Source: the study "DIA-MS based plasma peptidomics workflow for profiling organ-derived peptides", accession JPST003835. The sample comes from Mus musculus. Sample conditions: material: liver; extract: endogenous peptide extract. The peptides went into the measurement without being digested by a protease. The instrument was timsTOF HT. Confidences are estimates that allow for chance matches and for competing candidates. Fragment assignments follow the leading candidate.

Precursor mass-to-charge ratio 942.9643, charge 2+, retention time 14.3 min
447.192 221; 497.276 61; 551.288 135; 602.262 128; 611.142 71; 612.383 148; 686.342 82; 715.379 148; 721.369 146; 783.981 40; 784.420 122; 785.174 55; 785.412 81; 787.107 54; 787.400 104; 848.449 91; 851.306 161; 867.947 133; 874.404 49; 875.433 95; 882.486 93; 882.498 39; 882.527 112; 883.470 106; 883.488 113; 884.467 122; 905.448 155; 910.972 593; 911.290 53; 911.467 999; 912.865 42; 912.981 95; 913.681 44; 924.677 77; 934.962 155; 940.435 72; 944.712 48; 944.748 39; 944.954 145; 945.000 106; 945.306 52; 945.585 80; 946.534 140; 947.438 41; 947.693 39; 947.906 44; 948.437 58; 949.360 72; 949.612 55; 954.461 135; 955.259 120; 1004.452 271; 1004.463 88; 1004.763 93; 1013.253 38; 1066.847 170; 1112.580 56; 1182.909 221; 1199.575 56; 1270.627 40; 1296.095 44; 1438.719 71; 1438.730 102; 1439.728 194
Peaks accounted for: 785.412 (y8) | 882.486 (y9 +P) | 1112.580 (y11 +TE) | 1270.627 (y13 +AS) | 1438.730 (y15 +PA) | 848.449 (y17++ +EK) | 447.192 (b3 +(ac)-M(ox)EK) | 874.404 (b8) | 905.448 (b17++) | 551.288 (b5-CH4SO)
Peptide matches:
#1 (ac)-M(ox)EKPAASTEPQGSRPALG (probable)
Modifications: acetylation on the N-terminus and oxidation on M1 | Precursor error: +4.9 ppm | Share of listed intensity explained: 13% | Bond coverage: 8 of 17 | Order taken from the database: E2-K3, P4-A5, A6-S7, Q11-L17